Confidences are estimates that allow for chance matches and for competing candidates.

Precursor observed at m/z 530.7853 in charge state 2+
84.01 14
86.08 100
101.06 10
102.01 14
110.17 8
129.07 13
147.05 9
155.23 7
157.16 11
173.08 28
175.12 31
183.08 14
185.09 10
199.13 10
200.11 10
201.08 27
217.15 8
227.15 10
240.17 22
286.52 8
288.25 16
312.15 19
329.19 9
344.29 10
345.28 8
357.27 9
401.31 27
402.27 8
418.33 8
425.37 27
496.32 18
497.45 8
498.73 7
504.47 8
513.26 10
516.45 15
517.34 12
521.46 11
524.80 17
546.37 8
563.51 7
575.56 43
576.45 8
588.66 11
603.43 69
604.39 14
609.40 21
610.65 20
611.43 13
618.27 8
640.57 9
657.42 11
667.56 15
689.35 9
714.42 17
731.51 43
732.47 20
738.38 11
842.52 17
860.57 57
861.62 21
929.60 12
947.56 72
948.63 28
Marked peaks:
y1-H2O 157.16
y1 175.12
b2 201.08
y2 288.25
b3-H2O 312.15
y3 401.31
y3 13C 402.27
y4 516.45
y5 603.43
y5 13C 604.39
y6-NH3 714.42
y6 731.51
y6 13C 732.47
y7-H2O 842.52
y7 860.57
y7 13C 861.62
y8 947.56
y8 13C 948.63
Hits: {"LSEQSDLLR": "99%"}
Mods: none
Calculated monoisotopic mass: 1059.5560 Da
Cleavages seen: 8 of 8
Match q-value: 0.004
Observed mass: 1059.556 Da
Residues whose order the peaks leave open: none

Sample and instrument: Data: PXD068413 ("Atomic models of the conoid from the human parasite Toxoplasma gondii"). Origin (species): Toxoplasma gondii. Proteolytic enzyme: trypsin. Data acquired on Orbitrap Eclipse. Fragment m/z values are accurate only to about 0.5.